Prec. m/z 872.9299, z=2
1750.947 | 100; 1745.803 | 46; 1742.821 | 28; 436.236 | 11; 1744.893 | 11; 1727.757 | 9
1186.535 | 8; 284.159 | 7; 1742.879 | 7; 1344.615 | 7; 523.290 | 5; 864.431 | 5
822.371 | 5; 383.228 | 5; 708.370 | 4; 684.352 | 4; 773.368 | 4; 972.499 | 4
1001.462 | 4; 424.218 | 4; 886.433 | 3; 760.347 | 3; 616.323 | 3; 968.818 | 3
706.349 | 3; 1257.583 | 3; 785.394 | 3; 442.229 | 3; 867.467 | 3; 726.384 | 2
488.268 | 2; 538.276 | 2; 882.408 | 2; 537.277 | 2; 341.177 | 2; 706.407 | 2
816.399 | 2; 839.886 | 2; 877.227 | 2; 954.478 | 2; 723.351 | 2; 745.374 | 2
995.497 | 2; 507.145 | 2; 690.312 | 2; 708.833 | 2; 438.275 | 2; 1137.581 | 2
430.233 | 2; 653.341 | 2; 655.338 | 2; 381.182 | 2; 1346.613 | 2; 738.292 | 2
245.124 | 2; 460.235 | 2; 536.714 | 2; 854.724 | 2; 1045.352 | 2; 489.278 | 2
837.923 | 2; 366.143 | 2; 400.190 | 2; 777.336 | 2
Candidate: TVTVSAGGASETFTFNR (confidence 0.99)
Explained intensity: 18%; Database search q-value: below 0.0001; Protein match: Uncharacterized protein (CCNA_02986, A0A0H3CB51); Location: 563-579; Neutral mass: 1743.845 Da; Order taken from the database: T1-V4, G8-A9, S10-E11, F15-R17
Fragment annotation:
  284.159 b3-18
  383.228 b4-18
  436.236 y3
  488.268 b5
  537.277 y4
  616.323 b7
  655.338 b8-18
  684.352 y5
  726.384 b9-18
  785.394 y6
  864.431 p-17^2+
  1001.462 y8
  1186.535 y11
  1257.583 y12
  1344.615 y13

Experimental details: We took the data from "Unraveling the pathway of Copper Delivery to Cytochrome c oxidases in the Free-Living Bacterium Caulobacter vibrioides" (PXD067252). Species of origin: Caulobacter vibrioides NA1000. The sample: strain: NA1000; material: whole cells. The protease here was trypsin. The experiment used timsTOF Pro as its mass spectrometer.